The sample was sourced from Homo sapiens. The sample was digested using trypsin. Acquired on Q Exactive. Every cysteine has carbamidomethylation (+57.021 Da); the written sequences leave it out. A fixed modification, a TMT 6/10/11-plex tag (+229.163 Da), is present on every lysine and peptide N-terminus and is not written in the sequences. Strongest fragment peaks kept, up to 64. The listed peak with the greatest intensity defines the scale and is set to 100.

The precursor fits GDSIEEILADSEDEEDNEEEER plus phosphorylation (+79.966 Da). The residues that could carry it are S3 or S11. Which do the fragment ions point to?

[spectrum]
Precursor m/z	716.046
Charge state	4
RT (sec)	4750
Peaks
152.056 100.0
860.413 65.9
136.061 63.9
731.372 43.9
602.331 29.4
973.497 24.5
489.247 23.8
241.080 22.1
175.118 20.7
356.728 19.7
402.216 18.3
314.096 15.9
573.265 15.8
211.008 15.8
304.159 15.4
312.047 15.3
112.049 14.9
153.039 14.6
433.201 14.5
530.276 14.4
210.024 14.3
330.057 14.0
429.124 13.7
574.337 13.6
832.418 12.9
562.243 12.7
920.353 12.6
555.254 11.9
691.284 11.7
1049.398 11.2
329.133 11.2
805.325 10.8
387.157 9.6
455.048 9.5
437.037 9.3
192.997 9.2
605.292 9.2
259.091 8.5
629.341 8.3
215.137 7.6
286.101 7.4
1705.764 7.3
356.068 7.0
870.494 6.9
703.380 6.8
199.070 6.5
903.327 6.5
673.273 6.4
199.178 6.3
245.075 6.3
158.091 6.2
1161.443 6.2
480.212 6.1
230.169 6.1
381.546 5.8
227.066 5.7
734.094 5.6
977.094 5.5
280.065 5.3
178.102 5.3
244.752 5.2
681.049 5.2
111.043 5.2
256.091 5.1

S11 carries the modification: GDSIEEILADS(ph)EDEEDNEEEER. What is seen for b_4 at 602.331, b_5 at 731.372 and b_6 at 860.413 fits S11 and does not fit S3.

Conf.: 0.99
Interpreted peaks: y_1-17 158.091 | y_1 175.118 | cleaved tag 230.169 | y_2 304.159 | b_2 402.216 | y_3 433.201 | b_3 489.247 | y_4 562.243 | a_4 574.337 | b_4 602.331 | y_5-18 673.273 | y_5 691.284 | a_5 703.380 | b_5 731.372 | y_6 805.325 | a_6 832.418 | b_6 860.413 | y_7-17 903.327 | y_7 920.353 | b_7 973.497 | y_8 1049.398